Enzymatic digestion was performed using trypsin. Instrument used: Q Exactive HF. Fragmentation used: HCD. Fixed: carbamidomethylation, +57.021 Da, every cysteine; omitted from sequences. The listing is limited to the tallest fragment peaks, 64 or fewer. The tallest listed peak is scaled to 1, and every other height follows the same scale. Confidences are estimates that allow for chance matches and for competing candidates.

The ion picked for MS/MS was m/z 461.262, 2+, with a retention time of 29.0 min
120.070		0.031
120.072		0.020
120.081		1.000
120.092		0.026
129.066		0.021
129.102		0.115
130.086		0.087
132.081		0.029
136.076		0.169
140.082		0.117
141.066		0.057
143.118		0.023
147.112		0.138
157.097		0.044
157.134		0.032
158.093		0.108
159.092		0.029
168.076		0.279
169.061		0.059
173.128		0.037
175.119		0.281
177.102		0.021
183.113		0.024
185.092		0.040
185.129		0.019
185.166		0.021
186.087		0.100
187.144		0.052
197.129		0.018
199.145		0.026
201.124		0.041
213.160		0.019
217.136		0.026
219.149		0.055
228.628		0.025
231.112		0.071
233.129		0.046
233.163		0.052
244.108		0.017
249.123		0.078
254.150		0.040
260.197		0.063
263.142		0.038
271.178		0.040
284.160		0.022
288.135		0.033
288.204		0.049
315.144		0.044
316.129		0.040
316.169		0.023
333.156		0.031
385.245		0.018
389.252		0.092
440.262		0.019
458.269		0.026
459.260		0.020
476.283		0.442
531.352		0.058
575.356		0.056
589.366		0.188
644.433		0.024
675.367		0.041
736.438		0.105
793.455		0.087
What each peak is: 175.12: y1, 288.20: y2, 389.25: y3, 476.28: y4, 589.37: y5, 736.44: y6, 793.46: y7, 186.09: b2, 333.16: b3, 271.18: y2-NH3, 458.27: y4-H2O, 459.26: y4-NH3, 168.08: b2-H2O, 169.06: b2-NH3, 315.14: b3-H2O, 316.13: b3-NH3, 158.09: a2, 173.13: internal LS-CO, 183.11: internal LS-H2O, 201.12: internal LS, 120.08: immonium F
Ranked matches:
* QGFLSTLR	0.99
Formula: C41H68N12O12
Theoretical neutral mass: 920.5080 Da
Share of listed intensity explained: 61%
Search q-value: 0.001
Residues the ladder does not order: none